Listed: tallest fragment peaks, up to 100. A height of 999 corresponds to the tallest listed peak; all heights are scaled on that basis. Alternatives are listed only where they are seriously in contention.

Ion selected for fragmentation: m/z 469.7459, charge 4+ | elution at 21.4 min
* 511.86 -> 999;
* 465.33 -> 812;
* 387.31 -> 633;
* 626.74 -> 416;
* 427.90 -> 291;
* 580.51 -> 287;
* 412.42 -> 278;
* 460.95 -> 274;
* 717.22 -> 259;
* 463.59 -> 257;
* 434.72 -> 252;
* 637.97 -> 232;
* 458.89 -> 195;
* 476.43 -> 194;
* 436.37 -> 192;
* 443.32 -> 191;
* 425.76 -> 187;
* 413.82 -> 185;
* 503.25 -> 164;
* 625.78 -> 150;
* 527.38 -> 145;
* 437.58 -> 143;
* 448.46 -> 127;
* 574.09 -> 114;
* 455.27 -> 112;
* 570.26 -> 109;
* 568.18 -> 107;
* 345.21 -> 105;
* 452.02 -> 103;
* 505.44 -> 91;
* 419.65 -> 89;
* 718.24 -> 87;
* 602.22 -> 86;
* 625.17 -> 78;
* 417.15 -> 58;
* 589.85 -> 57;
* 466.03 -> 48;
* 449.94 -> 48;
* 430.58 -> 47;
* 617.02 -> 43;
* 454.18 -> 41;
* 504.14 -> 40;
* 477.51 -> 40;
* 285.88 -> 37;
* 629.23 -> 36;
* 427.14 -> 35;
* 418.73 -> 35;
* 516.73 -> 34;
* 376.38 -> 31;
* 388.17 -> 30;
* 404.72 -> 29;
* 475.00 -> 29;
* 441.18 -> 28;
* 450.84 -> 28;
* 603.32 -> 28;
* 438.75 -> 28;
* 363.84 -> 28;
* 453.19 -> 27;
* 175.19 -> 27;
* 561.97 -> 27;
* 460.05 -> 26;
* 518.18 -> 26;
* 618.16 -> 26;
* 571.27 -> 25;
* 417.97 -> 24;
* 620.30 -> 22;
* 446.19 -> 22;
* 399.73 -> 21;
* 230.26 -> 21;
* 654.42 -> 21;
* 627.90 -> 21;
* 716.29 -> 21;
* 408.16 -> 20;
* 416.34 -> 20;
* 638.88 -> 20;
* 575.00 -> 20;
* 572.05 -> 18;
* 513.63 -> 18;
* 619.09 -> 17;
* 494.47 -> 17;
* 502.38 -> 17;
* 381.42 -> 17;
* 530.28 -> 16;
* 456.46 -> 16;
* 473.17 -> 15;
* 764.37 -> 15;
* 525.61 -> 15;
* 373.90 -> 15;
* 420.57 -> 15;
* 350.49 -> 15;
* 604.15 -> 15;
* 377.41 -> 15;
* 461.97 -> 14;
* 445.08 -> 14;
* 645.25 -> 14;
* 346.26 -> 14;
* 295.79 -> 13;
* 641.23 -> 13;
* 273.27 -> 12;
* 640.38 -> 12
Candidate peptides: {"(tmt)-DTGVDHAQPRPPSNR": 0.99}
Chemical formula: C75[13C]4H127N26[15N]O26; Monoisotopic mass: 1874.9550 Da; Error: -0.3 ppm; Bonds covered: 10 of 14; Source protein: Transcription intermediary factor 1-alpha (Trim24, Q64127); Position in protein: 643-657; Observed mass: 1874.954 Da
Labelled peaks: 175.19 -> y1, 570.26 -> y5, 412.42 -> y7 2+, 476.43 -> y8 2+, 511.86 -> y9 2+, 580.51 -> y10 2+, 387.31 -> y10 3+, 637.97 -> y11 2+, 425.76 -> y11 3+, 458.89 -> y12 3+, 345.21 -> b1, 446.19 -> b2, 503.25 -> b3, 602.22 -> b4, 717.22 -> b5, 427.90 -> b6 2+, 463.59 -> b7 2+, 527.38 -> b8 2+, 568.18 -> b14 3+, 455.27 -> y4-H2O, 465.33 -> precursor-H2O 4+, 456.46 -> y4-H2O isotope, 504.14 -> b3 isotope, 571.27 -> y5 isotope, 603.32 -> b4 isotope, 718.24 -> b5 isotope

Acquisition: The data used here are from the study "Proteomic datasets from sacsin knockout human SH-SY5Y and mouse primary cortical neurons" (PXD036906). The material is from Mus musculus. The sample was digested using trypsin. Fragmented by CID. Fragment m/z values are accurate only to about 0.5.